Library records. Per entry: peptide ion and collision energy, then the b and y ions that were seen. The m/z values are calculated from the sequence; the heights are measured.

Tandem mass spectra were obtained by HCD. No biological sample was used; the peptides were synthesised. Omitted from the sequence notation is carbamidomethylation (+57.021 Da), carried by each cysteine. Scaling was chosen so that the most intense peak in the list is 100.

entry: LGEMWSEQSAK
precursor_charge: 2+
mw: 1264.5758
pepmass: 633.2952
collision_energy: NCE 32
peaks:
- {mz: 147.113, intensity: 9.0, ion: "y1"}
- {mz: 171.113, intensity: 47.0, ion: "b2"}
- {mz: 218.150, intensity: 7.0, ion: "y2"}
- {mz: 300.155, intensity: 77.0, ion: "b3"}
- {mz: 305.182, intensity: 20.0, ion: "y3"}
- {mz: 418.201, intensity: 3.0, ion: "y7²⁺"}
- {mz: 431.196, intensity: 9.0, ion: "b4"}
- {mz: 433.241, intensity: 19.0, ion: "y4"}
- {mz: 483.721, intensity: 4.0, ion: "y8²⁺"}
- {mz: 562.283, intensity: 18.0, ion: "y5"}
- {mz: 617.275, intensity: 3.0, ion: "b5"}
- {mz: 649.315, intensity: 97.0, ion: "y6"}
- {mz: 704.307, intensity: 1.0, ion: "b6"}
- {mz: 835.394, intensity: 100.0, ion: "y7"}
- {mz: 966.435, intensity: 45.0, ion: "y8"}
- {mz: 1095.478, intensity: 11.0, ion: "y9"}
- {mz: 1152.499, intensity: 44.0, ion: "y10"}

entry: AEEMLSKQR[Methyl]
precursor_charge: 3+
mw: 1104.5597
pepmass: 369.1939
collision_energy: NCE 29
peaks:
- {mz: 189.135, intensity: 52.0, ion: "y1"}
- {mz: 201.087, intensity: 17.0, ion: "b2"}
- {mz: 223.148, intensity: 3.0, ion: "y3²⁺"}
- {mz: 266.664, intensity: 14.0, ion: "y4²⁺"}
- {mz: 317.193, intensity: 24.0, ion: "y2"}
- {mz: 323.206, intensity: 26.0, ion: "y5²⁺"}
- {mz: 330.130, intensity: 3.0, ion: "b3"}
- {mz: 388.726, intensity: 27.0, ion: "y6²⁺"}
- {mz: 445.288, intensity: 26.0, ion: "y3"}
- {mz: 453.247, intensity: 16.0, ion: "y7²⁺"}
- {mz: 517.769, intensity: 11.0, ion: "y8²⁺"}
- {mz: 532.320, intensity: 100.0, ion: "y4"}
- {mz: 645.404, intensity: 60.0, ion: "y5"}
- {mz: 776.445, intensity: 20.0, ion: "y6"}

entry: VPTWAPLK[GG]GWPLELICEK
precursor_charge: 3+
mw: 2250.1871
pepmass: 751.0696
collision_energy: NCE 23
peaks:
- {mz: 147.113, intensity: 2.0, ion: "y1"}
- {mz: 197.128, intensity: 4.0, ion: "b2"}
- {mz: 298.176, intensity: 4.0, ion: "b3"}
- {mz: 436.186, intensity: 5.0, ion: "y3"}
- {mz: 484.255, intensity: 9.0, ion: "b4"}
- {mz: 501.270, intensity: 51.0, ion: "y8²⁺"}
- {mz: 504.287, intensity: 3.0, ion: "b8²⁺"}
- {mz: 549.270, intensity: 5.0, ion: "y4"}
- {mz: 555.293, intensity: 28.0, ion: "b5"}
- {mz: 594.310, intensity: 7.0, ion: "y9²⁺"}
- {mz: 625.838, intensity: 34.0, ion: "b10²⁺"}
- {mz: 662.354, intensity: 6.0, ion: "y5"}
- {mz: 674.364, intensity: 6.0, ion: "b11²⁺"}
- {mz: 730.906, intensity: 7.0, ion: "b12²⁺"}
- {mz: 743.890, intensity: 6.0, ion: "y11²⁺"}
- {mz: 765.429, intensity: 13.0, ion: "b7"}
- {mz: 791.397, intensity: 9.0, ion: "y6"}
- {mz: 795.427, intensity: 3.0, ion: "b13²⁺"}
- {mz: 848.958, intensity: 22.0, ion: "y13²⁺"}
- {mz: 851.969, intensity: 3.0, ion: "b14²⁺"}
- {mz: 884.477, intensity: 20.0, ion: "y14²⁺"}
- {mz: 904.481, intensity: 5.0, ion: "y7"}
- {mz: 977.516, intensity: 9.0, ion: "y15²⁺"}
- {mz: 1001.534, intensity: 100.0, ion: "y8"}
- {mz: 1007.567, intensity: 4.0, ion: "b8"}
- {mz: 1028.040, intensity: 16.0, ion: "y16²⁺"}
- {mz: 1064.589, intensity: 5.0, ion: "b9"}
- {mz: 1244.634, intensity: 10.0, ion: "y10"}
- {mz: 1250.668, intensity: 17.0, ion: "b10"}

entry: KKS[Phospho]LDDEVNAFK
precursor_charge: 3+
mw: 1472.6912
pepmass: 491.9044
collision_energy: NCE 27
peaks:
- {mz: 129.102, intensity: 21.0, ion: "b2²⁺"}
- {mz: 147.113, intensity: 22.0, ion: "y1"}
- {mz: 183.113, intensity: 5.0, ion: "y3²⁺"}
- {mz: 240.134, intensity: 3.0, ion: "y4²⁺"}
- {mz: 257.197, intensity: 6.0, ion: "b2"}
- {mz: 289.668, intensity: 9.0, ion: "y5²⁺"}
- {mz: 294.181, intensity: 28.0, ion: "y2"}
- {mz: 326.657, intensity: 19.0, ion: "b5²⁺"}
- {mz: 365.218, intensity: 23.0, ion: "y3"}
- {mz: 384.170, intensity: 21.0, ion: "b6²⁺"}
- {mz: 411.703, intensity: 2.0, ion: "y7²⁺"}
- {mz: 448.692, intensity: 18.0, ion: "b7²⁺"}
- {mz: 479.261, intensity: 100.0, ion: "y4"}
- {mz: 498.226, intensity: 9.0, ion: "b8²⁺"}
- {mz: 555.247, intensity: 9.0, ion: "b9²⁺"}
- {mz: 578.330, intensity: 66.0, ion: "y5"}
- {mz: 590.766, intensity: 8.0, ion: "b10²⁺"}
- {mz: 652.307, intensity: 11.0, ion: "b5"}
- {mz: 664.300, intensity: 1.0, ion: "b11²⁺"}
- {mz: 673.305, intensity: 4.0, ion: "y11²⁺"}
- {mz: 707.372, intensity: 23.0, ion: "y6"}
- {mz: 767.333, intensity: 6.0, ion: "b6"}
- {mz: 822.399, intensity: 23.0, ion: "y7"}
- {mz: 896.376, intensity: 18.0, ion: "b7"}
- {mz: 937.426, intensity: 4.0, ion: "y8"}
- {mz: 995.445, intensity: 3.0, ion: "b8"}
- {mz: 1050.510, intensity: 1.0, ion: "y9"}
- {mz: 1180.525, intensity: 1.0, ion: "b10"}

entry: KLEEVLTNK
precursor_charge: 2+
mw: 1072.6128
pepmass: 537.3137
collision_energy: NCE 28
peaks:
- {mz: 147.113, intensity: 25.0, ion: "y1"}
- {mz: 242.186, intensity: 20.0, ion: "b2"}
- {mz: 261.156, intensity: 31.7, ion: "y2"}
- {mz: 362.203, intensity: 33.3, ion: "y3"}
- {mz: 371.229, intensity: 11.7, ion: "b3"}
- {mz: 475.287, intensity: 26.7, ion: "y4"}
- {mz: 500.271, intensity: 10.0, ion: "b4"}
- {mz: 574.356, intensity: 21.7, ion: "y5"}
- {mz: 599.340, intensity: 23.3, ion: "b5"}
- {mz: 703.398, intensity: 26.7, ion: "y6"}
- {mz: 712.424, intensity: 25.0, ion: "b6"}
- {mz: 813.472, intensity: 18.3, ion: "b7"}
- {mz: 832.441, intensity: 100.0, ion: "y7"}
- {mz: 927.515, intensity: 13.3, ion: "b8"}
- {mz: 945.525, intensity: 88.3, ion: "y8"}

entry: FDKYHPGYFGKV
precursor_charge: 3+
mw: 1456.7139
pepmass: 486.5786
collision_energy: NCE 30
peaks:
- {mz: 118.086, intensity: 22.0, ion: "y1"}
- {mz: 246.181, intensity: 9.0, ion: "y2"}
- {mz: 263.103, intensity: 19.0, ion: "b2"}
- {mz: 303.203, intensity: 10.0, ion: "y3"}
- {mz: 346.164, intensity: 9.0, ion: "b5²⁺"}
- {mz: 384.208, intensity: 100.0, ion: "y7²⁺"}
- {mz: 391.198, intensity: 5.0, ion: "b3"}
- {mz: 423.201, intensity: 11.0, ion: "b7²⁺"}
- {mz: 450.271, intensity: 10.0, ion: "y4"}
- {mz: 452.737, intensity: 5.0, ion: "y8²⁺"}
- {mz: 504.732, intensity: 11.0, ion: "b8²⁺"}
- {mz: 534.269, intensity: 5.0, ion: "y9²⁺"}
- {mz: 554.261, intensity: 14.0, ion: "b4"}
- {mz: 578.267, intensity: 6.0, ion: "b9²⁺"}
- {mz: 598.317, intensity: 25.0, ion: "y10²⁺"}
- {mz: 606.777, intensity: 19.0, ion: "b10²⁺"}
- {mz: 613.334, intensity: 9.0, ion: "y5"}
- {mz: 655.830, intensity: 33.0, ion: "y11²⁺"}
- {mz: 670.356, intensity: 24.0, ion: "y6"}
- {mz: 670.825, intensity: 13.0, ion: "b11²⁺"}
- {mz: 691.320, intensity: 60.0, ion: "b5"}
- {mz: 767.409, intensity: 35.0, ion: "y7"}
- {mz: 845.394, intensity: 2.0, ion: "b7"}
- {mz: 904.468, intensity: 4.0, ion: "y8"}
- {mz: 1008.457, intensity: 7.0, ion: "b8"}
- {mz: 1067.531, intensity: 3.0, ion: "y9"}
- {mz: 1155.526, intensity: 3.0, ion: "b9"}
- {mz: 1212.547, intensity: 4.0, ion: "b10"}